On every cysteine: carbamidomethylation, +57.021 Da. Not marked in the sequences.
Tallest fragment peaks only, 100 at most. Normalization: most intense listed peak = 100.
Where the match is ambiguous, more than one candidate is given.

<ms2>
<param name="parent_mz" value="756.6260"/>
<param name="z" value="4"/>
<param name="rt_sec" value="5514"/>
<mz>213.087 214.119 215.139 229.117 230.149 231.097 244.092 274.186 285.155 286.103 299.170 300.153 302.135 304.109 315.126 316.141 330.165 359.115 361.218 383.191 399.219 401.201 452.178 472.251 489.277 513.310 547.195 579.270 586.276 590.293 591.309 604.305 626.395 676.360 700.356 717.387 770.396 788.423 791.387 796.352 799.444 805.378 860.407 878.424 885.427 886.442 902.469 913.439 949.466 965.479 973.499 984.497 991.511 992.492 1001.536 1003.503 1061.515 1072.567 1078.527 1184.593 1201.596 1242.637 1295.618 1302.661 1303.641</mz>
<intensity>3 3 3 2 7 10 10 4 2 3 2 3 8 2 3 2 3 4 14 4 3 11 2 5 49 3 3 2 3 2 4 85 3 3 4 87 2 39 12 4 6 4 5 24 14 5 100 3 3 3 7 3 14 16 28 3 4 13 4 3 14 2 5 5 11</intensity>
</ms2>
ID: ADITKFDSLSTDQDALTEAVNALDQSVR
Conf.: secure
Molecular formula: C127H207N35O50; Monoisotopic mass: 3022.4731 Da; Precursor error: +0.6 ppm; Intensity explained: 88%; Backbone bonds with an ion: 19 of 27; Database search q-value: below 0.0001; Protein's organism: Sordaria macrospora; Measured neutral mass: 3022.475 Da
Annotation: 213.087 (internal TE-H2O); 214.119 (internal VN); 215.139 (internal IT); 229.117 (internal DI); 230.149 (internal TK); 231.097 (internal TE); 244.092 (internal DQ); 274.186 (y2); 285.155 (internal AVN); 299.170 (internal NAL); 300.153 (b3); 302.135 (internal TEA); 330.165 (internal DIT); 359.115 (internal DQD); 361.218 (y3); 383.191 (b4-H2O); 401.201 (b4); 472.251 (y4-NH3); 489.277 (y4); 590.293 (b11²⁺); 604.305 (y5); 676.360 (b6); 700.356 (y6-NH3); 717.387 (y6); 788.423 (y7); 791.387 (b7); 796.352 (b15-NH3²⁺); 860.407 (b8-H2O); 878.424 (b8); 885.427 (y8-NH3); 902.469 (y8); 973.499 (b9-H2O); 984.497 (y9-NH3); 991.511 (b9); 1001.536 (y9); 1061.515 (b20²⁺); 1072.567 (y10); 1078.527 (b10); 1184.593 (y11-NH3); 1201.596 (y11); 1302.661 (y12); 1303.641 (y24-NH3²⁺)

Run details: Sample species: Sordaria macrospora. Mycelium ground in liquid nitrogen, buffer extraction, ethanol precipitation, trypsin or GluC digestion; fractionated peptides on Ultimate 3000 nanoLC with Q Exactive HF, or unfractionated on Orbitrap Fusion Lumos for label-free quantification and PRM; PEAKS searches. Experimental condition: strain: R19027 (wild type); genotype: wild type; genome: PRJNA391581; material: mycelium; time: 7 days; medium: BMM liquid medium; method: trypsin digestion, pH 8. Proteolytic enzyme: trypsin.